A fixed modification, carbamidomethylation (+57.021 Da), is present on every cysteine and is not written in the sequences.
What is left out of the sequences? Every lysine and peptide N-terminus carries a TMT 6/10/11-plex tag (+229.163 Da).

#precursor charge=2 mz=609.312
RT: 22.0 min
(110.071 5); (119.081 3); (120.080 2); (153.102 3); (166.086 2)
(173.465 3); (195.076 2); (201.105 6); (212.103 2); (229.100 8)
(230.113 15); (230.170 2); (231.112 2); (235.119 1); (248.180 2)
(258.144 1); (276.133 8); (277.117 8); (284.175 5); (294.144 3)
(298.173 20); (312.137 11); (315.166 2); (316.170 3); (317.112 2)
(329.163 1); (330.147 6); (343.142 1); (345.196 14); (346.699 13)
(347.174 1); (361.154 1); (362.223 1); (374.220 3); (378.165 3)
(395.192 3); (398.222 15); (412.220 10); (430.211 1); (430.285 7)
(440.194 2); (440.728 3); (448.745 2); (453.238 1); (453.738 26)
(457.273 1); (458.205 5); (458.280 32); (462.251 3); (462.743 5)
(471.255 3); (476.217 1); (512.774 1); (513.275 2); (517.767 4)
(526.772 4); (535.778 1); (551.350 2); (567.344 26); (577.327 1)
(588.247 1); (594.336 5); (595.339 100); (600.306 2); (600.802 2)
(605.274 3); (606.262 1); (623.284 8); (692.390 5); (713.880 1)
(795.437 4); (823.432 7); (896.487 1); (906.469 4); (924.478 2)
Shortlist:
1. DLHPMTQF (very high, 99%)
Modifications: only the fixed ones
Formula: C52[13C]4H85N12[15N]O15S
Share of listed intensity explained: 79%
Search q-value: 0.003
Protein match: Citrate synthase (CTHT_0010810, G0S0Q0)
Taxon: Chaetomium thermophilum
Neutral mass: 1216.609 Da
Cleavage: one end was not made by the enzyme
Peaks accounted for:
- 166.086: y1
- 294.144: y2
- 395.192: y3
- 623.284: y5
- 345.196: b1
- 458.280: b2
- 595.339: b3
- 692.390: b4
- 346.699: b4++
- 823.432: b5
- 412.220: b5++
- 924.478: b6
- 462.743: b6++
- 526.772: b7++
- 276.133: y2-H2O
- 277.117: y2-NH3
- 378.165: y3-NH3
- 605.274: y5-H2O
- 606.262: y5-NH3
- 577.327: b3-H2O
- 906.469: b6-H2O
- 453.738: b6-H2O++
- 517.767: b7-H2O++
- 430.285: a2
- 567.344: a3
- 795.437: a5
- 896.487: a6
- 600.306: parent-H2O++
- 600.802: parent-NH3++
- 201.105: PM-CO internal
- 212.103: TQ-H2O internal
- 229.100: PM internal
- 230.113: TQ internal
- 235.119: HP internal
- 312.137: PMT-H2O internal
- 330.147: PMT internal
- 343.142: MTQ-H2O internal
- 361.154: MTQ internal
- 458.205: PMTQ internal
- 110.071: Imm-H
- 120.080: Imm-F
- 230.170: tag ion

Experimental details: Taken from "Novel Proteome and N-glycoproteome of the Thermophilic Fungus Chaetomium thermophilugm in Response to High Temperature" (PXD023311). Sample from Thermochaetoides thermophila. Sample conditions: strain: CGMCC 3.17990; material: mycelium; medium: CCM medium; time: 3 days growth; temperature: 30, 50 and 55 °C mixed in one TMT set; fraction: 16. Cleavage enzyme: trypsin. Tandem mass spectra were obtained on Q Exactive Plus by means of HCD fragmentation.